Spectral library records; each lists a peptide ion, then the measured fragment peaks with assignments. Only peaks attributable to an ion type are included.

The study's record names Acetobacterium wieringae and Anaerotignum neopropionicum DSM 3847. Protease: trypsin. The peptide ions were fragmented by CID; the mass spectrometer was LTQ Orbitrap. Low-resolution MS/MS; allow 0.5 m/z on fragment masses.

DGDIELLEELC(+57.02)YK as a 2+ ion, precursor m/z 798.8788
BEGIN PEAKS
- 288.17;72 b3
- 310.20;100 y2
- 373.21;68 a4
- 400.97;51 b4
- 470.24;999 y3
- 471.38;113 y3 iso1
- 512.19;73 b5-H2O
- 530.17;161 b5
- 531.18;33 b5 iso1
- 583.40;354 y4
- 584.36;50 y4 iso1
- 625.22;85 b6-H2O
- 643.22;317 b6
- 644.30;54 b6 iso1
- 712.37;499 y5
- 713.47;67 y5 iso1
- 756.29;602 b7
- 757.38;86 b7 iso1
- 823.40;63 y6-H2O
- 841.43;799 y6
- 842.54;120 y6 iso1
- 885.25;306 b8
- 886.39;98 b8 iso1
- 936.38;33 y7-H2O
- 954.57;479 y7
- 955.61;111 y7 iso1
- 1014.32;599 b9
- 1015.46;117 b9 iso1
- 1067.49;403 y8
- 1068.37;122 y8 iso1
- 1109.31;120 b10-H2O
- 1127.44;992 b10
- 1128.37;250 b10 iso1
- 1196.74;557 y9
- 1287.33;329 b11
- 1288.33;89 b11 iso1
- 1309.63;45 y10
- 1450.54;296 b12
- 1451.70;60 b12 iso1
END PEAKS
Estimated probability: 0.99

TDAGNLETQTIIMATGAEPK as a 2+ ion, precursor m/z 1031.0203
BEGIN PEAKS
- 501.48;392 y5
- 554.07;173 b6-H2O
- 630.36;79 y12^2
- 673.41;408 y7
- 802.11;100 b8 or y15^2
- 804.20;599 y8
- 912.44;220 b9-H2O
- 917.41;999 y9
- 1021.84;69 precursor-H2O^2
- 1131.61;578 y11
- 1144.38;220 b11
- 1239.45;275 b12-H2O
- 1257.51;151 b12
- 1259.55;464 y12
- 1360.84;504 y13
- 1459.62;263 b14
- 1489.58;934 y14
- 1542.65;58 b15-H2O
- 1560.51;263 b15
- 1602.96;118 y15
- 1671.70;231 b17-NH3
END PEAKS
Estimated probability: 0.99

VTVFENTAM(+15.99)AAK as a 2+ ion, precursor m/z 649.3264
BEGIN PEAKS
- 282.03;98 b3-H2O
- 289.15;94 y3
- 300.17;52 b3
- 436.32;115 y4
- 447.35;46 b4
- 507.44;150 y5
- 540.37;136 y10-H2O^2
- 549.35;318 y10^2
- 558.16;165 b5-H2O
- 576.43;113 b5
- 599.67;85 y11^2
- 608.32;204 y6
- 640.55;551 precursor-H2O^2
- 672.38;23 b6-H2O
- 690.26;43 b6
- 722.37;622 y7
- 773.44;50 b7-H2O
- 791.28;39 b7
- 833.52;101 y8-H2O
- 834.55;35 y8-H2O iso1
- 851.49;588 y8
- 980.50;59 y9-H2O
- 992.41;72 b9-NH3
- 998.38;999 y9
- 1009.47;75 b9
- 1097.57;395 y10
- 1133.46;233 b11-H2O
- 1151.30;736 b11
END PEAKS
Estimated probability: 0.99

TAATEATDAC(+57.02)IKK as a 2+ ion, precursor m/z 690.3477
BEGIN PEAKS
- 226.08;31 b3-H2O
- 244.01;27 b3
- 275.32;64 y2
- 327.13;45 b4-H2O
- 345.32;40 b4
- 456.24;177 b5-H2O
- 509.33;98 y9-H2O^2
- 527.30;182 b6-H2O
- 548.47;113 y4
- 568.99;452 y10^2
- 595.38;252 y11-H2O^2
- 604.45;959 y11^2
- 619.41;728 y5
- 620.51;109 y5 iso1
- 639.97;116 y12^2
- 646.25;65 b7
- 681.49;999 precursor-H2O^2
- 734.48;351 y6
- 743.24;298 b8-H2O
- 761.33;288 b8
- 762.43;38 b8 iso1
- 817.38;65 y7-H2O
- 832.29;29 b9
- 835.37;612 y7
- 836.33;78 y7 iso1
- 888.36;70 y8-H2O
- 906.41;904 y8
- 907.46;163 y8 iso1
- 992.39;41 b10
- 1017.55;141 y9-H2O
- 1035.49;559 y9
- 1036.50;93 y9 iso1
- 1087.46;111 b11-H2O
- 1105.31;89 b11
- 1136.50;247 y10
- 1137.52;64 y10 iso1
- 1207.63;255 y11
- 1208.67;30 y11 iso1
END PEAKS
Estimated probability: 0.99